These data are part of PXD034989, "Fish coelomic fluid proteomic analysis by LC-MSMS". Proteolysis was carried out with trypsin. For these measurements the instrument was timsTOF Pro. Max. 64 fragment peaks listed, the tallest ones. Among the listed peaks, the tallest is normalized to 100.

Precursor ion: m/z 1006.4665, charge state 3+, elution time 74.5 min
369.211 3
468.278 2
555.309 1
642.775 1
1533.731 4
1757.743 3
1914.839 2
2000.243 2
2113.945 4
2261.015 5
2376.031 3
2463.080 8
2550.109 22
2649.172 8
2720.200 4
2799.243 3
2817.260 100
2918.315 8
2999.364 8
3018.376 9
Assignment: VTPAVSSDFSLRPFNDPYSSC[Carbamidomethyl]LC[Carbamidomethyl]ANGR
Posterior probability: 90%
Could also be: none found
Monoisotopic mass: 3016.3807 Da | Precursor mass error: -1.0 ppm | Intensity explained: 87% | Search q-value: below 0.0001 | Source protein: Alpha-2-macroglobulin-like (LOC113084447, A0A6P6NNZ7) | Position in protein: 805-831 | Precursor neutral mass: 3016.378 Da | Stretches of unproven order: S10-R12, P13-D16, P17-R27
Marked peaks: b4 = 369.211, b5 = 468.278, b6 = 555.309, y11++ = 642.775, y15 = 1757.743, y18 = 2113.945, y19 = 2261.015, y20 = 2376.031, y21 = 2463.080, y22 = 2550.109, y23 = 2649.172, y24 = 2720.200, y25-H2O = 2799.243, y25 = 2817.260, y26 = 2918.315